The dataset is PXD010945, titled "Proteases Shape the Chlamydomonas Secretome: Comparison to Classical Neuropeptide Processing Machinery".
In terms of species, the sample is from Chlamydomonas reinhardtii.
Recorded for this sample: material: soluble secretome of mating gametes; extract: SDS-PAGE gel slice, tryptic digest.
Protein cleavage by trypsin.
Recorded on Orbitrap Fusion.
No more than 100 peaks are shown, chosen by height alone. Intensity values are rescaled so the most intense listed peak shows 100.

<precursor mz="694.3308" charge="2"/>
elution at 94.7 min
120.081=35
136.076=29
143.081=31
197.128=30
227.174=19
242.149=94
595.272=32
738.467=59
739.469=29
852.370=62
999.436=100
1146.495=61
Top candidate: AAVFFEQGEFDK - fairly confident
Modified residues: none
Mass error: +1.1 ppm
Explained intensity: 71%
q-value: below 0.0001
Protein match: STI1 domain-containing protein (CHLRE_03g189950v5, A0A2K3DY96)
Position in protein: 289-300
Taxon: Chlamydomonas reinhardtii
Precursor neutral mass: 1386.647 Da
Peak assignments: 999.436: y8, 242.149: b3, 852.370: y7, 1146.495: y9, 120.081: imm. F, 595.272: y5, 143.081: b2